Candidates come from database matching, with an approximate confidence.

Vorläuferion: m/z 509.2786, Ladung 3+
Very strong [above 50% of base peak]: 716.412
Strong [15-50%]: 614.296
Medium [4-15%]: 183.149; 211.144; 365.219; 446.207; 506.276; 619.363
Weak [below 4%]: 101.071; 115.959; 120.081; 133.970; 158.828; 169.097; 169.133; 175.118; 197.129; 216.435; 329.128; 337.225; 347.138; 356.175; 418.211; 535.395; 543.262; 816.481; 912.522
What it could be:
1) MSQVPAPVPLMSLR | 0.99
Modifications: none | Chemical formula: C67H116N18O18S2 | Calculated monoisotopic mass: 1524.8156 Da | Mass error: -1.1 ppm | Backbone bonds with an ion: 8 of 13 | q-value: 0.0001 | Residues the ladder does not order: M1-Q3, P7-V8, M11-L13
Matched peaks: 716.412 -> y6, 614.296 -> b6, 446.207 -> b4, 506.276 -> y4, 619.363 -> y5, 183.149 -> int. PL-CO, 211.144 -> int. PL, 365.219 -> int. VPAP, 347.138 -> b3, 169.133 -> int. VP-CO, 101.071 -> imm(Q), 329.128 -> b3-H2O, 197.129 -> int. VP, 175.118 -> y1, 418.211 -> a4, 543.262 -> b5, 169.097 -> int. PA

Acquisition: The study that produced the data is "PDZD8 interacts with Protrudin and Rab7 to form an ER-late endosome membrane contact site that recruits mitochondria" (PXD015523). The sample was sourced from Homo sapiens. Experimental condition: strain: HCT116; material: cells; treatment: DSP crosslinking; extract: immunoprecipitation, on-bead tryptic digest. enzyme=trypsin. MS/MS acquired on Q Exactive Plus. These are deconvoluted peaks, so an ion of higher charge, the precursor included, can appear at its 1+ m/z.